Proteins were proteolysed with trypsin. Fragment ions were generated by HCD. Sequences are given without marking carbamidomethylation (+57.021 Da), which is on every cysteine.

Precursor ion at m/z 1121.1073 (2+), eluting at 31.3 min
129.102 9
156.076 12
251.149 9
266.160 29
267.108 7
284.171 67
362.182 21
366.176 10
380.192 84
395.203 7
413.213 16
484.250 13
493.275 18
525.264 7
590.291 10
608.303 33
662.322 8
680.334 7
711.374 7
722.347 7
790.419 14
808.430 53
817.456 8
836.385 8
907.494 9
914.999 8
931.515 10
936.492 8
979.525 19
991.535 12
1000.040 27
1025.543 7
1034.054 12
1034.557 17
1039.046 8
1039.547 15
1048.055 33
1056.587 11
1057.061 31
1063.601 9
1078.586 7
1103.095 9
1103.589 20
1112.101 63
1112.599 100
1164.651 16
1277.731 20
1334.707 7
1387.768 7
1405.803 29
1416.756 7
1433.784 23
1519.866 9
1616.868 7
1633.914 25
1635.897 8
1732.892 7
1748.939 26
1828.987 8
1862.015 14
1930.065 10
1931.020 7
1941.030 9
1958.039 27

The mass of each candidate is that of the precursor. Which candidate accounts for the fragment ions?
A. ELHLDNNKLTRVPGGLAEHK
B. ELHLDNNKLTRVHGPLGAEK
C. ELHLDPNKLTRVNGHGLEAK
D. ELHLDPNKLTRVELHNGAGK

ELHLDNNKLTRVPGGLAEHK, labeled A.

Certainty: 99%
Fragment matches: y2 +HK (284.171) | y3 +E (413.213) | y4 +A (484.250) | y7 +GGL (711.374) | y8 +P (808.430) | y9 +V (907.494) | y10 +R (1063.601) | y11 +T (1164.651) | y12 +L (1277.731) | y13 +K (1405.803) | y14 +N (1519.866) | y15 +N (1633.914) | y15²⁺ (817.456) | y16 +D (1748.939) | y17 +L (1862.015) | y17²⁺ (931.515) | y18²⁺ +H (1000.040) | y19²⁺ +L (1056.587) | b3 +ELH (380.192) | b4 +L (493.275) | b5 +D (608.303) | b6 +N (722.347) | b7 +N (836.385) | b11 (1334.707) | b12 +V (1433.784) | b17 (1828.987) | b17²⁺ (914.999) | b18 +E (1958.039) | b18²⁺ (979.525) | b19²⁺ +H (1048.055) | y1-H2O (129.102) | y2-H2O (266.160) | y3-H2O (395.203) | y8-H2O (790.419) | y15-NH3 (1616.868) | y18-NH3²⁺ (991.535) | b3-H2O (362.182) | b5-H2O (590.291) | b12-NH3 (1416.756) | b18-NH3 (1941.030) | b19-H2O²⁺ (1039.046) | b19-NH3²⁺ (1039.547) | p-H2O²⁺ (1112.101) | p-NH3²⁺ (1112.599) | internal-LH (251.149) | internal-EH (267.108) | internal-HLD (366.176) | internal-PGGLAE (525.264)